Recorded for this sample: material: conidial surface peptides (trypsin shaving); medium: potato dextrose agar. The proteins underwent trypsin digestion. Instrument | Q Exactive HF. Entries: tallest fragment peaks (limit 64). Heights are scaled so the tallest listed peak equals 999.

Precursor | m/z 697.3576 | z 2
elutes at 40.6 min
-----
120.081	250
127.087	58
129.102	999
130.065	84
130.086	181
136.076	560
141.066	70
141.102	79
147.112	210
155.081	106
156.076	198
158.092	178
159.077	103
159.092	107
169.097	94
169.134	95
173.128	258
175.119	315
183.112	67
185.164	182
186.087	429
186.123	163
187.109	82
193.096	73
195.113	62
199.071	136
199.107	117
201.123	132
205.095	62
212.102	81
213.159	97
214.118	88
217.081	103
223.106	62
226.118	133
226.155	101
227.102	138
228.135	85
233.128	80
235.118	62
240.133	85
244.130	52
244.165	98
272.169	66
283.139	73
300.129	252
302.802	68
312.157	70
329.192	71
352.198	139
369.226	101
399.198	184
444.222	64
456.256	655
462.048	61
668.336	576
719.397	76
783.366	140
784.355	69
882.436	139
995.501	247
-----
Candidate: NANVLVDPDSPPR
P(correct): 0.99
Other contenders: nothing close
Modifications: none
Monoisotopic mass: 1392.6997 Da
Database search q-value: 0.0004
Order taken from the database: N1-A2, P8-D9
Ion assignments:
158.092	a2
175.119	y1
186.087	b2
272.169	y2
300.129	b3
312.157	int(VDP)
352.198	y3-NH3
369.226	y3
399.198	b4
456.256	y4
668.336	y6
783.366	y7
882.436	y8
995.501	y9